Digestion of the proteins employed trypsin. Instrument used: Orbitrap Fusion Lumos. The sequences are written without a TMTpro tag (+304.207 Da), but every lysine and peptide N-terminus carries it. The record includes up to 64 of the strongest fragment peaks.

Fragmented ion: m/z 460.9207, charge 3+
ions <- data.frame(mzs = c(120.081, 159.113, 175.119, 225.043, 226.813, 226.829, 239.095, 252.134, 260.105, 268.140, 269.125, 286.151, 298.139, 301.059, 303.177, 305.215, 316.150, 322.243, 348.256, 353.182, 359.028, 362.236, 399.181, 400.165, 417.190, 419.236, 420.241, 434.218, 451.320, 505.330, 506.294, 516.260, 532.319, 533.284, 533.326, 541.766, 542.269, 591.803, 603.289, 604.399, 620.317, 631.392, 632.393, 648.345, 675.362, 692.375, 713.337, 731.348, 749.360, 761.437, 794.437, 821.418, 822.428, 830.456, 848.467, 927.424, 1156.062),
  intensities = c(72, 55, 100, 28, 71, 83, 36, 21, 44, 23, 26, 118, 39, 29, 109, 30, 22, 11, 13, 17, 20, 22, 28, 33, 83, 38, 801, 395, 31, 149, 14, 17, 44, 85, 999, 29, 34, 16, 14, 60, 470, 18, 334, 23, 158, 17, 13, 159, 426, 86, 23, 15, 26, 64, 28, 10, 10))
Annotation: 175.119: y1, 303.177: y2, 434.218: y3, 533.284: y4, 620.317: y5, 749.360: y6, 420.241: b1, 533.326: b2, 632.393: b3, 761.437: b4, 848.467: b5, 286.151: y2-NH3, 417.190: y3-NH3, 516.260: y4-NH3, 603.289: y5-NH3, 731.348: y6-H2O, 830.456: b5-H2O, 505.330: a2, 604.399: a3, 260.105: int MQ, 298.139: int VES-H2O, 316.150: int VES, 305.215: intact tag
Possible peptides:
1) DLVESVMQR (confidence 99%)
Modifications: only the fixed ones; Chemical formula: C52[13C]7H102N14[15N]2O19S; Calculated monoisotopic mass: 1379.7403 Da; Precursor error: -0.1 ppm; Precursor neutral mass: 1379.740 Da; Order taken from the database: none